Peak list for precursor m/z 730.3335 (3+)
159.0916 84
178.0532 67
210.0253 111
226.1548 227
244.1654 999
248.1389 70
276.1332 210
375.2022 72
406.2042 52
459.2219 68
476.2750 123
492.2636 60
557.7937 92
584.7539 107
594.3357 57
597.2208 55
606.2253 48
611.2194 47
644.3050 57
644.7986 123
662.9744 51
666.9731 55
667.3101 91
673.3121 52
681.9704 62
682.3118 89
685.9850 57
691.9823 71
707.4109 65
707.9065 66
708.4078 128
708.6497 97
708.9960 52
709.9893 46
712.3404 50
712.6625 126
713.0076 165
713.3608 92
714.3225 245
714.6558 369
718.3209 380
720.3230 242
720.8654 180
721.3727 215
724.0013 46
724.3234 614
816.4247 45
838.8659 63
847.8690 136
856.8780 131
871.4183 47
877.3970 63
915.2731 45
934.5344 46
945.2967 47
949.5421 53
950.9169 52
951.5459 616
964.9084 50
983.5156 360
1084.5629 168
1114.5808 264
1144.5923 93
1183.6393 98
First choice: DGSAFEDGLRHPFIVNHPK with an iron(III) ion in place of three protons (+52.911 Da); the site is not settled [low, 40%]
Identified fragments:
159.0916 84 unassigned
178.0532 67 unassigned
210.0253 111 unassigned
226.1548 227 y2-H2O
244.1654 999 y2
248.1389 70 y4++
276.1332 210 unassigned
375.2022 72 unassigned
406.2042 52 unassigned
459.2219 68 unassigned
476.2750 123 y8++
492.2636 60 unassigned
557.7937 92 unassigned
584.7539 107 unassigned
594.3357 57 y5
597.2208 55 unassigned
606.2253 48 unassigned
611.2194 47 b11-NH3++
644.3050 57 unassigned
644.7986 123 unassigned
662.9744 51 unassigned
666.9731 55 unassigned
667.3101 91 unassigned
673.3121 52 unassigned
681.9704 62 unassigned
682.3118 89 unassigned
685.9850 57 unassigned
691.9823 71 unassigned
707.4109 65 y6
707.9065 66 y12++
708.4078 128 unassigned
708.6497 97 unassigned
708.9960 52 unassigned
709.9893 46 unassigned
712.3404 50 unassigned
712.6625 126 unassigned
713.0076 165 unassigned
713.3608 92 unassigned
714.3225 245 unassigned
714.6558 369 unassigned
718.3209 380 unassigned
720.3230 242 unassigned
720.8654 180 unassigned
721.3727 215 unassigned
724.0013 46 unassigned
724.3234 614 precursor-H2O+++
816.4247 45 unassigned
838.8659 63 b15-H2O++
847.8690 136 b15++
856.8780 131 unassigned
871.4183 47 unassigned
877.3970 63 unassigned
915.2731 45 unassigned
934.5344 46 unassigned
945.2967 47 b9
949.5421 53 unassigned
950.9169 52 unassigned
951.5459 616 y8
964.9084 50 b17-NH3++
983.5156 360 unassigned
1084.5629 168 unassigned
1114.5808 264 unassigned
1144.5923 93 unassigned
1183.6393 98 unassigned

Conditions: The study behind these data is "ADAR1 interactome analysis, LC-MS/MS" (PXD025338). The biological material was derived from Homo sapiens. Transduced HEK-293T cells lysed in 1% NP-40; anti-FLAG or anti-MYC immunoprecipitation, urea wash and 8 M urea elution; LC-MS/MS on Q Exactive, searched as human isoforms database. Sample details: strain: HEK-293T; material: cells. The peptides come from proteins digested with trypsin. Spectra from Q Exactive, fragmentation method HCD.